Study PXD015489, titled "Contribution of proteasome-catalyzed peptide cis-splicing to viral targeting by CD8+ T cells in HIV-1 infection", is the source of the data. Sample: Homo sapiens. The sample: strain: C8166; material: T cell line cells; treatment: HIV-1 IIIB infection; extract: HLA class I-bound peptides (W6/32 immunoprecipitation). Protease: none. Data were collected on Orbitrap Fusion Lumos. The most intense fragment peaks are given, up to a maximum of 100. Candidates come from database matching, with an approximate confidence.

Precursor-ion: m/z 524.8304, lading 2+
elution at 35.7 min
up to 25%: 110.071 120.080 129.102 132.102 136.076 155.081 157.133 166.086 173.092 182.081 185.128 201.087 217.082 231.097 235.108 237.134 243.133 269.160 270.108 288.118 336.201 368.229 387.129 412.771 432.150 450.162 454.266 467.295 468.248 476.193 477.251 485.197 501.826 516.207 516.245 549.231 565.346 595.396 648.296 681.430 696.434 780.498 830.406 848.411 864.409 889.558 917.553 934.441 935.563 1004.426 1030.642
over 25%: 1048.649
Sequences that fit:
- [Gln->pyro-Glu]-QLKTKVVHL - 0.99
Mods: cyclisation to pyroglutamate on the N-terminus
Monoisotopic mass: 1047.6441 Da
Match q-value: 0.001
Protein match: Zinc finger protein AEBP2 (AEBP2, Q6ZN18)
Protein's organism: Homo sapiens
Fragment ions: Imm-H (110.071), y1 (132.102), y2 (269.160), y3 (368.229), y7(2+) (412.771), b4 (454.266), y4 (467.295), y5 (595.396), b6 (681.430), y6 (696.434), b7 (780.498), a8 (889.558), b8 (917.553), prec (1048.649)